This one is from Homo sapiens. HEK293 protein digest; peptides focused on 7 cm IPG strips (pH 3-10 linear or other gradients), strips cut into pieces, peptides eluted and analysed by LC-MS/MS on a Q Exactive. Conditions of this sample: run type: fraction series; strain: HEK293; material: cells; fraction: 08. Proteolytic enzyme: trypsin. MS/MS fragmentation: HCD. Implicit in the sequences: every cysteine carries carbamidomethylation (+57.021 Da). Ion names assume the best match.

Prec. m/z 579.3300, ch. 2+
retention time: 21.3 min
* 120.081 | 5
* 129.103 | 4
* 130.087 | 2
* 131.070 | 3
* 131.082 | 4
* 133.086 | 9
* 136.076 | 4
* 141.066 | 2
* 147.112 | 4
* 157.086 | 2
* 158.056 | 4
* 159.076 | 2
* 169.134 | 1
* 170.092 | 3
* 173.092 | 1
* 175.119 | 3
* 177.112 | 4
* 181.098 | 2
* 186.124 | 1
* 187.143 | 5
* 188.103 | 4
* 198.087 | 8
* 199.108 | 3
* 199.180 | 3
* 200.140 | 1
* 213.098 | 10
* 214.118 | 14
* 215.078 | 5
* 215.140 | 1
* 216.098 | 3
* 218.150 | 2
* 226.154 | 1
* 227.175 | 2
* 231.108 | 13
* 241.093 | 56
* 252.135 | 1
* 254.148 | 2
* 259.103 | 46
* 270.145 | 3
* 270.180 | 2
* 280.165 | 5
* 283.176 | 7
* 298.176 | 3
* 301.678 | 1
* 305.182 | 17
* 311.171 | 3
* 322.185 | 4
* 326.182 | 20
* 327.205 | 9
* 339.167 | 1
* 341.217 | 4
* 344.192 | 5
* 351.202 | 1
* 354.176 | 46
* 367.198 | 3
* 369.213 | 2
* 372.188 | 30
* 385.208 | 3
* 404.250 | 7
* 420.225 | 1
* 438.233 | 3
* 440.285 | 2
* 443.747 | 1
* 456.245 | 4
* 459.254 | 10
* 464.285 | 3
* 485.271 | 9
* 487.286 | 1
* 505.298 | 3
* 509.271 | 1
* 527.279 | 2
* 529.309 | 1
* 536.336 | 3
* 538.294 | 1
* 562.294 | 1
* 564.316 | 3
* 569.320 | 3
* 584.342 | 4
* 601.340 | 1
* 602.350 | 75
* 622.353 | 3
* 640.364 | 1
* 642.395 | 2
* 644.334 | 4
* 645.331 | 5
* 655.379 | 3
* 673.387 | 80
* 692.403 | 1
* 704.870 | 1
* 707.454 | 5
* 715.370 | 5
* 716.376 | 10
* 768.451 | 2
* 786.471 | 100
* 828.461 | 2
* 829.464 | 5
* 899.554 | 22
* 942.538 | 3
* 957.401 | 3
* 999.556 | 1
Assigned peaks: 147.112 is y1+ +K, 218.150 is y2+ +A, 305.182 is y3+ +S, 404.250 is y4+ +V, 505.298 is y5+ +T, 602.350 is y6+ +P, 301.678 is y6++, 673.387 is y7+ +A, 786.471 is y8+ +L, 899.554 is y9+ +I, 158.056 is b2+ +(+43.01)-GG, 259.103 is b3+ +T, 372.188 is b4+ +I, 485.271 is b5+ +L, 129.103 is y1-H2O+, 130.087 is y1-NH3+, 200.140 is y2-H2O+, 487.286 is y5-H2O+, 584.342 is y6-H2O+, 655.379 is y7-H2O+, 241.093 is b3-H2O+, 354.176 is b4-H2O+, 538.294 is b6-H2O+, 231.108 is a3+, 344.192 is a4+, 131.082 is int. GT-CO, 141.066 is int. GT-H2O, 159.076 is int. GT, 181.098 is int. PT-H2O, 187.143 is int. TI-CO, 199.108 is int. PT, 199.180 is int. IL-CO, 215.140 is int. TI, 227.175 is int. IL, 252.135 is int. APT-H2O, 270.145 is int. APT, 280.165 is int. PTV-H2O, 298.176 is int. PTV, 369.213 is int. APTV, 385.208 is int. PTVS, 456.245 is int. PTVSA
Match: (+43.01)-GGTILAPTVSAK
Confidence in the match: 0.99
Modifications: carbamylation on the N-terminus | Molecular formula: C50H88N14O17 | Error: +0.2 ppm | Intensity explained: 72% | Protein match: Probable ATP-dependent RNA helicase DDX46 (DDX46, Q7L014) | Protein positions: 883-894 | Protein's organism: Homo sapiens | Residues whose order the peaks leave open: G1-G2